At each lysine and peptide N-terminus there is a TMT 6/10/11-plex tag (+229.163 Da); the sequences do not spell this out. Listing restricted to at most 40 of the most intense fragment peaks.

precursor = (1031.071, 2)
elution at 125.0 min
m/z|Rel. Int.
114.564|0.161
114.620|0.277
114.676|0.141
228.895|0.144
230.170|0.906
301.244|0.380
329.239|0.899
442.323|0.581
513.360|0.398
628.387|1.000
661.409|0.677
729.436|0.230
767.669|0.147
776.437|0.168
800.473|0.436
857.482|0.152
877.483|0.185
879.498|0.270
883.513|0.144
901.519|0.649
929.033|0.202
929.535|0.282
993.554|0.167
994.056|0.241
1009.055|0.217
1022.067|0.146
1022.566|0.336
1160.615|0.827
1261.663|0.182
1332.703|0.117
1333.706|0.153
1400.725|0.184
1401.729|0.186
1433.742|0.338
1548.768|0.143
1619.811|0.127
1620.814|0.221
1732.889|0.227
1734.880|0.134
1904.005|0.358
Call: VLADTATPWTDKVEG [firm, 99%]
Mods: only the fixed ones; Explained intensity: 86%; Bonds covered: 13 of 14; Source protein: Tagatose 1,6-diphosphate aldolase (lacD, A0A0E3CNA6); Position in protein: 318-332; Taxon: Lacticaseibacillus rhamnosus; Observed mass: 2060.127 Da
Peaks accounted for: 661.409 [y(4)] | 776.437 [y(5)] | 877.483 [y(6)] | 1160.615 [y(8)] | 1261.663 [y(9)] | 1332.703 [y(10)] | 1433.742 [y(11)] | 1548.768 [y(12)] | 1619.811 [y(13)] | 1732.889 [y(14)] | 329.239 [b(1)] | 442.323 [b(2)] | 513.360 [b(3)] | 628.387 [b(4)] | 729.436 [b(5)] | 800.473 [b(6)] | 901.519 [b(7)] | 1400.725 [b(11)] | 879.498 [b(12)++] | 929.033 [b(13)++] | 993.554 [b(14)++] | 883.513 [b(7)-H2O] | 301.244 [a(1)] | 1022.067 [parent-H2O++] | 230.170 [whole tag] | 929.535 [b(13)++ M+1] | 994.056 [b(14)++ M+1] | 1022.566 [parent-H2O++ M+1] | 1333.706 [y(10) M+1] | 1401.729 [b(11) M+1] | 1620.814 [y(13) M+1]

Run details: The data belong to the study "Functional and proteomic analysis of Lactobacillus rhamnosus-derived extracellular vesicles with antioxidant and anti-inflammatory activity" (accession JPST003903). Taxon: Lacticaseibacillus rhamnosus. Recorded for this sample: strain: BS-Pro-8 (KCTC 15876BP); material: bacterial vesicles (extracellular vesicles and cell-derived vesicles, pooled); method: TMT 6-plex, nano-LC C18, Orbitrap Exploris 480; tmt channels: extracellular vesicles and cell-derived vesicles. Enzyme: trypsin. Fragmentation = HCD.